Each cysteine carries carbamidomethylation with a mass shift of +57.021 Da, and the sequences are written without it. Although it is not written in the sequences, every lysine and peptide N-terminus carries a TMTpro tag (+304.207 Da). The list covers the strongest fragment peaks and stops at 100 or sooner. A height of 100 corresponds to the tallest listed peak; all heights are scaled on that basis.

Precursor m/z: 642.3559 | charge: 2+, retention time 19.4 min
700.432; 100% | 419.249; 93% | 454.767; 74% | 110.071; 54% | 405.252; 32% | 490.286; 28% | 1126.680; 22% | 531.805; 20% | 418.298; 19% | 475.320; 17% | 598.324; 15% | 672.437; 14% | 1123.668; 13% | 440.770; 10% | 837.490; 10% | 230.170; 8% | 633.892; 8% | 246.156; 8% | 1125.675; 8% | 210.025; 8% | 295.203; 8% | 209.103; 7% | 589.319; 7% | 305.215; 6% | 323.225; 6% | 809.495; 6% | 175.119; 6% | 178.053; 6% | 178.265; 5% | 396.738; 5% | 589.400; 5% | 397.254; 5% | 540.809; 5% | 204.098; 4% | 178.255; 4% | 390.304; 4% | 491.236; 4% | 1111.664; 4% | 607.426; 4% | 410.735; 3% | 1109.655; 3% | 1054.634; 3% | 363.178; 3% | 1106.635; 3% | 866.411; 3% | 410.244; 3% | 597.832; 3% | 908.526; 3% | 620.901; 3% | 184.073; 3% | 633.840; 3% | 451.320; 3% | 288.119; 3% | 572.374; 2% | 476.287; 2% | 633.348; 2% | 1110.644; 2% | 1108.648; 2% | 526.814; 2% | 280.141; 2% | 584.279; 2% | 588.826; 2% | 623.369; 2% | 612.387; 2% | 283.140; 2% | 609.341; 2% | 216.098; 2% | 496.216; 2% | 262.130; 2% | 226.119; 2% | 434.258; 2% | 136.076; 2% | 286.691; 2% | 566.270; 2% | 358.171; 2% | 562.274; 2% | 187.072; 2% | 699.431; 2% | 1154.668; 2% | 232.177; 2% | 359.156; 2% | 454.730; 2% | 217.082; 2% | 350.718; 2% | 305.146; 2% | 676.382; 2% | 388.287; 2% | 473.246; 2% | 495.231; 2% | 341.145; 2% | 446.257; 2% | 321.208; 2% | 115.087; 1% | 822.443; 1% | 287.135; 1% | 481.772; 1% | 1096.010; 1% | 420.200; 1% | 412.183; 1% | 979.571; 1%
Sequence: IGPQHAATNA 99%
Formula: C49[13C]7H91N15[15N]2O17
Calculated monoisotopic mass: 1282.6954 Da
Error: +1.4 ppm
Share of listed intensity explained: 66%
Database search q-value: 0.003
Observed mass: 1282.697 Da
Peptide ends: one end was not made by the enzyme
Peaks accounted for: 700.432 = b4 | 419.249 = b5++ | 454.767 = b6++ | 110.071 = immonium H | 490.286 = b7++ | 531.805 = b8-H2O++ | 418.298 = b1 | 475.320 = b2 | 672.437 = a4 | 837.490 = b5 | 209.103 = HA internal | 589.319 = b9-NH3++ | 305.215 = intact tag | 809.495 = a5 | 540.809 = b8++ | 204.098 = y2 | 390.304 = a1 | 410.735 = b5-NH3++ | 363.178 = PQH internal | 866.411 = y9 | 410.244 = b5-H2O++ | 597.832 = b9++ | 908.526 = b6 | 633.840 = parent-NH3++ | 288.119 = y3-NH3 | 572.374 = b3 | 633.348 = parent-H2O++ | 280.141 = HAA internal | 584.279 = y6 | 588.826 = b9-H2O++ | 283.140 = GPQ internal | 216.098 = TN internal | 226.119 = PQ internal | 566.270 = y6-H2O | 358.171 = y4-H2O | 187.072 = y2-NH3 | 359.156 = y4-NH3 | 305.146 = y3 | 446.257 = b6-NH3++ | 287.135 = y3-H2O | 481.772 = b7-NH3++ | 420.200 = GPQH internal | 979.571 = b7

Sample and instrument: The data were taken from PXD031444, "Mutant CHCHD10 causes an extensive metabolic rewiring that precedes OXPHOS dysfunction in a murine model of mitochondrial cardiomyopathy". The sample derives from Mus musculus. Sample conditions: material: heart. Digestion of the proteins employed trypsin. Instrument used: Orbitrap Fusion Lumos. Fragmentation used: HCD.